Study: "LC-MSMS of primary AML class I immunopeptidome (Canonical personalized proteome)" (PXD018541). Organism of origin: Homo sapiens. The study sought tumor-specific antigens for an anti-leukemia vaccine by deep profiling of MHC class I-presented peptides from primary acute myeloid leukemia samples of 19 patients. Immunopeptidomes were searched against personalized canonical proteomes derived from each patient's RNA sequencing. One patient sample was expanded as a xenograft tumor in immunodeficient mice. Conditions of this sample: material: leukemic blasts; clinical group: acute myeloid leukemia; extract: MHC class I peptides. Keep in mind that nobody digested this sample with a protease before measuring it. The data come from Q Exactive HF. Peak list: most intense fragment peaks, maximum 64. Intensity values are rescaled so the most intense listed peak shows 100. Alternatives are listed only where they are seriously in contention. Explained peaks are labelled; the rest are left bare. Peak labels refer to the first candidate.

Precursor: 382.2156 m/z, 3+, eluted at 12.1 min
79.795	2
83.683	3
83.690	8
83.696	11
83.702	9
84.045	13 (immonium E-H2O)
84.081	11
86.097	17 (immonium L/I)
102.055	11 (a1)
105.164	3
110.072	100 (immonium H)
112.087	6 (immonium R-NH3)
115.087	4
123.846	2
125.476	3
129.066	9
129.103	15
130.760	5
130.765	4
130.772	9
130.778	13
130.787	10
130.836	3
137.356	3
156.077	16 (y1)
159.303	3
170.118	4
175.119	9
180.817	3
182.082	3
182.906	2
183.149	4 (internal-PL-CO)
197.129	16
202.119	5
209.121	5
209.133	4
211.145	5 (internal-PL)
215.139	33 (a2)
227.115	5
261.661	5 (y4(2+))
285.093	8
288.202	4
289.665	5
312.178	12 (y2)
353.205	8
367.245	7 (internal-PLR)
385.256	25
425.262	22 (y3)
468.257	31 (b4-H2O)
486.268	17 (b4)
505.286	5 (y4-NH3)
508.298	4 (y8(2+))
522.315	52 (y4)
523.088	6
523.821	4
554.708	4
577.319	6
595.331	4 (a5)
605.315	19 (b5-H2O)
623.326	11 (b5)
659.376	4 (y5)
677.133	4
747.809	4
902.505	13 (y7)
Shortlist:
1. EISRHPLRH | 0.99
PTMs: none; Elemental formula: C49H81N19O13; Monoisotopic mass: 1143.6261 Da; Bonds covered: 7 of 8; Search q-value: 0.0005; Source protein: FHF complex subunit HOOK interacting protein 2A (FHIP2A, Q5W0V3); Protein positions: 446-454; Species: Homo sapiens; Observed mass: 1143.625 Da